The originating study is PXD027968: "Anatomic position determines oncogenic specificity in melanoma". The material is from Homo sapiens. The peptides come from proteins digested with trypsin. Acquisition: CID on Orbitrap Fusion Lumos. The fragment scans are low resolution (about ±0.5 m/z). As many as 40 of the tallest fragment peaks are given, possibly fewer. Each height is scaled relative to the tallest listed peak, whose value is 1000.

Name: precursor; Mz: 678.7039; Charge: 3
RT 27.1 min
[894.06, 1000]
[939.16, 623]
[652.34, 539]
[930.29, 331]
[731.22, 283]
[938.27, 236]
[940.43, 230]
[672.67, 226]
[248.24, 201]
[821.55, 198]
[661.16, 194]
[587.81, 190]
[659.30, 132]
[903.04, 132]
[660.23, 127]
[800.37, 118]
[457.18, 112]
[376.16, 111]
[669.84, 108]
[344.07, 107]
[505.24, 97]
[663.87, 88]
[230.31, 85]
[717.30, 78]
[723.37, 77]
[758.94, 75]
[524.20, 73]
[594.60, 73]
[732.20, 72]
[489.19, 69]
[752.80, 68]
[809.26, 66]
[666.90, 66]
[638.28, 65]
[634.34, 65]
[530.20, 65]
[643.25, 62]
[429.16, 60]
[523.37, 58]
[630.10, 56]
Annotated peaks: y1 +K[+229.1629] at 376.16; y2 +E at 505.24; y3 +E at 634.34; y4 +P at 731.22; b6++ at 523.37; b7++ +E at 587.81; b8++ +E at 652.34; b5-H2O at 940.43; b8-H2O++ at 643.25; parent-H2O+++ at 672.67; y4 13C at 732.20
Likeliest peptide: [+229.1629]-K[+229.1629]AENGSEEPEEK[+229.1629] (firm, 99%)
PTMs: a TMT 6/10/11-plex tag on the N-terminus, a TMT 6/10/11-plex tag on K1 and a TMT 6/10/11-plex tag on K12 | Bonds covered: 6 of 11 | Source protein: Pre-mRNA-processing factor 39 (PRPF39, Q86UA1) | Location: 607-618 | Measured neutral mass: 2033.090 Da